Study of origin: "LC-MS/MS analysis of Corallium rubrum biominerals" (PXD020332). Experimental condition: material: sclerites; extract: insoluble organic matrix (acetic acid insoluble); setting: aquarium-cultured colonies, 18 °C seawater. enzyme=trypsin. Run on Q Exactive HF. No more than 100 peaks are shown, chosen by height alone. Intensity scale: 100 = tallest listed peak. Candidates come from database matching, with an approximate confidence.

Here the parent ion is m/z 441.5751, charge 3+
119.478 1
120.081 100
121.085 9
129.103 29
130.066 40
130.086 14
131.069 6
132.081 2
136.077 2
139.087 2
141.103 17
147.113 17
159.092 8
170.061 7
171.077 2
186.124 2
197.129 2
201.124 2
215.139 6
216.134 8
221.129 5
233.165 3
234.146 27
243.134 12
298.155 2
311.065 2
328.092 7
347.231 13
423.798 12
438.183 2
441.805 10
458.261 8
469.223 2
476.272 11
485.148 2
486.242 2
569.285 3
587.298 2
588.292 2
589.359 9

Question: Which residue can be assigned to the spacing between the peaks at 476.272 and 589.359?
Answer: The residue mass of leucine or isoleucine (L/I) is 113.084, which matches the gap of 113.087.

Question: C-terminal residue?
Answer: Lysine, written K.

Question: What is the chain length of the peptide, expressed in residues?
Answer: The peptide is 10 residues long.

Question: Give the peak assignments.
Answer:
immonium F 120.081
y1-H2O 129.103
y2 234.146
y1 147.113
y1-NH3 130.086
y3 347.231
int IE 243.134
y4 476.272
immonium F iso1 121.085
y5 589.359
immonium W 159.092
y2-H2O 216.134
y4-H2O 458.261
int IE-CO 215.139
b4-H2O 569.285
b4 587.298
b1 186.124
b3-NH3 469.223
int LS 201.124

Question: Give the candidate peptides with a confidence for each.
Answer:
1. (+57.02)-KWNTFIELSK | 85%

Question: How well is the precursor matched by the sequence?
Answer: theoretical_mz=441.5750; error=+0.3 ppm.

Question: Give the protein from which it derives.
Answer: Scleritin (I1VRM5), residues 57 to 66.